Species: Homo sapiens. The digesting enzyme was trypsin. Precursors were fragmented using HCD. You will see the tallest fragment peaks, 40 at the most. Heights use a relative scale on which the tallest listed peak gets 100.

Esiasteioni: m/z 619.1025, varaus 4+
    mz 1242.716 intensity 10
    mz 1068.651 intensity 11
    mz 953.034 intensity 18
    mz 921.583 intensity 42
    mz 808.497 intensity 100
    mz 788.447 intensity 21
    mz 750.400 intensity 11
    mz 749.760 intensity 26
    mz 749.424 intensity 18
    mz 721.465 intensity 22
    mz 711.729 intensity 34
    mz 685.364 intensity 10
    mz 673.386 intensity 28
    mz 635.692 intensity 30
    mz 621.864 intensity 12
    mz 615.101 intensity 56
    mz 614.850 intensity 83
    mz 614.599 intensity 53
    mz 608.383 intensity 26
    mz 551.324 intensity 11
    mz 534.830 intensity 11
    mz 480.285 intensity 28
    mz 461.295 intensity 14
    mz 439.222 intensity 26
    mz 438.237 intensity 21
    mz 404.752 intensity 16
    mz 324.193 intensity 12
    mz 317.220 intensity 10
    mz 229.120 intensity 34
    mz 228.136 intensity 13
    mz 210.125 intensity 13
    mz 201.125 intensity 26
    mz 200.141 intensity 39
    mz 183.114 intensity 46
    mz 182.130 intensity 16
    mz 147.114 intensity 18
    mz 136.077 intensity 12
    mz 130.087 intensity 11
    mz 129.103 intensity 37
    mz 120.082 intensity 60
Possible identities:
1. QVIDLGSGKGYLSSFLSLKYGLK, very high
Mods: none
Elemental formula: C115H185N27O33
Precursor mass error: +7.3 ppm
Matched intensity: 97%
Cleavages seen: 14 of 22
From protein: Probable methyltransferase-like protein 25 (METTL25, Q8N6Q8)
Location: 177-199
Order not fixed by the main ion series: Q1-V2, G6-K9, G10-L12, G21-L22
Fragment assignments:
    mz 1242.716 intensity 10 [y11]
    mz 1068.651 intensity 11 [y9]
    mz 953.034 intensity 18 [y18^2]
    mz 921.583 intensity 42 [y8]
    mz 808.497 intensity 100 [y7]
    mz 788.447 intensity 21 [y14^2]
    mz 750.400 intensity 11 [?]
    mz 749.760 intensity 26 [y21^3 13C]
    mz 749.424 intensity 18 [y21^3]
    mz 721.465 intensity 22 [y6]
    mz 711.729 intensity 34 [y20^3]
    mz 685.364 intensity 10 [?]
    mz 673.386 intensity 28 [y19^3]
    mz 635.692 intensity 30 [y18^3]
    mz 621.864 intensity 12 [y11^2]
    mz 615.101 intensity 56 [prec-17^4 13C]
    mz 614.850 intensity 83 [prec-17^4]
    mz 614.599 intensity 53 [prec-18^4]
    mz 608.383 intensity 26 [y5]
    mz 551.324 intensity 11 [b5-18]
    mz 534.830 intensity 11 [y9^2]
    mz 480.285 intensity 28 [y4]
    mz 461.295 intensity 14 [y8^2]
    mz 439.222 intensity 26 [b4-17]
    mz 438.237 intensity 21 [b4-18]
    mz 404.752 intensity 16 [y7^2]
    mz 324.193 intensity 12 [b3-17]
    mz 317.220 intensity 10 [y3]
    mz 229.120 intensity 34 [internal-ID]
    mz 228.136 intensity 13 [b2]
    mz 210.125 intensity 13 [b2-18]
    mz 201.125 intensity 26 [internal-LS]
    mz 200.141 intensity 39 [a2]
    mz 183.114 intensity 46 [internal-LS-18]
    mz 182.130 intensity 16 [?]
    mz 147.114 intensity 18 [y1]
    mz 136.077 intensity 12 [imm(Y)]
    mz 130.087 intensity 11 [y1-17]
    mz 129.103 intensity 37 [y1-18]
    mz 120.082 intensity 60 [imm(F)]